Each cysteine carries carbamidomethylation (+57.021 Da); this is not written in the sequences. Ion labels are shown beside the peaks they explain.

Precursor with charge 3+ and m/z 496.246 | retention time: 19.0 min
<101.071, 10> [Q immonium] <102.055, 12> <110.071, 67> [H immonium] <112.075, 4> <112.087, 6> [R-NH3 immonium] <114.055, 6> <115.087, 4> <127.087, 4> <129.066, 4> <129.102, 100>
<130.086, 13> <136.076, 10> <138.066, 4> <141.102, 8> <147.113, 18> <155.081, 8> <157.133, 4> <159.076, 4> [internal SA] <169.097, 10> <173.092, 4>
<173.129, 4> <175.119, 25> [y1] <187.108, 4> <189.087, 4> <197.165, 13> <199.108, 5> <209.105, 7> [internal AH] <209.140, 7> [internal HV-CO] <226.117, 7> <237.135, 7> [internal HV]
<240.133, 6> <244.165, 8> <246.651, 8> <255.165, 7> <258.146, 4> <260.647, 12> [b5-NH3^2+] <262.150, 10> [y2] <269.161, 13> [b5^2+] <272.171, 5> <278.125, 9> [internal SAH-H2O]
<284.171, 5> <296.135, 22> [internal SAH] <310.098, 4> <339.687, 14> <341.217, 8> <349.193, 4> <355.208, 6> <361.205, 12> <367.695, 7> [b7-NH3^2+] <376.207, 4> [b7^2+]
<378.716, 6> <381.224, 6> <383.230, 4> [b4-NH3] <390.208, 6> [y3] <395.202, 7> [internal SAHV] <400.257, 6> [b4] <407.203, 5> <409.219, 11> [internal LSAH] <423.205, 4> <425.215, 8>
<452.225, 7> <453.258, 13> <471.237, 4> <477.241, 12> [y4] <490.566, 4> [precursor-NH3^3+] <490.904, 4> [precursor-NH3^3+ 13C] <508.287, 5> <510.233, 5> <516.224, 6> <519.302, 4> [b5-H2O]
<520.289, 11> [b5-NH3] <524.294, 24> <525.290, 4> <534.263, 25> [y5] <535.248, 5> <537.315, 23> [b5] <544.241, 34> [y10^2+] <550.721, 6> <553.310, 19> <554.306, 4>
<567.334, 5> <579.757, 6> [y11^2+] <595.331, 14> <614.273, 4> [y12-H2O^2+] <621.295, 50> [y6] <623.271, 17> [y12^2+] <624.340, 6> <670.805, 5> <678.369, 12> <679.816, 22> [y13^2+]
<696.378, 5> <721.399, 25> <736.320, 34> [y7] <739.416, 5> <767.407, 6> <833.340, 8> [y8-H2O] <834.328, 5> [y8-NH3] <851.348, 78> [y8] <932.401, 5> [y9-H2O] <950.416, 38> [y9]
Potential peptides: {"KLSAHVDDSGSQSR": 0.99}
Mods: none; Molecular formula: C59H99N21O24; Calculated mass: 1485.7172 Da; Share of listed intensity explained: 53%; Backbone bonds with an ion: 13 of 13; Protein match: Focadhesin (FOCAD, Q5VW36); Taxon: Homo sapiens; Residues whose order the peaks leave open: none

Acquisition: Taxon: Homo sapiens. Experimental condition: strain: VCaP; material: prostate cancer cell line. enzyme=trypsin. Precursors were fragmented using HCD; instrument: Q Exactive Plus.